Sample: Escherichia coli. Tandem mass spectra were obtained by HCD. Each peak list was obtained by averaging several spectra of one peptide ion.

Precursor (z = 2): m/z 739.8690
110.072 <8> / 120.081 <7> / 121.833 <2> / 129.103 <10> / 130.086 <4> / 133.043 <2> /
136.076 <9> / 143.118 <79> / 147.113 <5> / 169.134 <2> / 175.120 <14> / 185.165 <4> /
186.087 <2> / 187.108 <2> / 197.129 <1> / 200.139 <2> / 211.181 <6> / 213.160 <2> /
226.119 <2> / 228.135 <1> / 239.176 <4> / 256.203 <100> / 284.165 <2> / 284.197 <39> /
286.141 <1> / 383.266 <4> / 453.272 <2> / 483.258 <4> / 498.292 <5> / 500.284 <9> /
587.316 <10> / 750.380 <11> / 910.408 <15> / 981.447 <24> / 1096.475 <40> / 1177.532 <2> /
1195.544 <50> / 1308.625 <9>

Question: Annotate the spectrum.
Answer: 175.12 -> y1+ +R, 500.28 -> y4+ +PVE, 587.32 -> y5+ +S, 750.38 -> y6+ +Y, 910.41 -> y7+ +C(cam), 981.45 -> y8+ +A, 1096.48 -> y9+ +D, 1195.54 -> y10+ +V, 1308.63 -> y11+ +L, 284.20 -> b2+ +(cam)-LL, 383.27 -> b3+ +V, 498.29 -> b4+ +D, 483.26 -> y4-NH3+, 1177.53 -> y10-H2O+, 143.12 -> a1+, 256.20 -> a2+, 169.13 -> int(PV-CO), 185.17 -> int(LV-CO), 197.13 -> int(PV), 213.16 -> int(LV), 284.17 -> int(SPV), 286.14 -> int(VDA), 133.04 -> imm C(cam), 136.08 -> imm Y

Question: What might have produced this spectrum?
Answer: {"(cam)-LLVDAC(cam)YSPVER": "99%"}

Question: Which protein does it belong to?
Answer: DNA-directed RNA polymerase subunit alpha (rpoA, P0A7Z4), residues 171 to 182.

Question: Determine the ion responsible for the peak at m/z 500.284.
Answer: Peak at m/z 500.284, assigned y4+: the last 4 residues (PVER), charge 1+.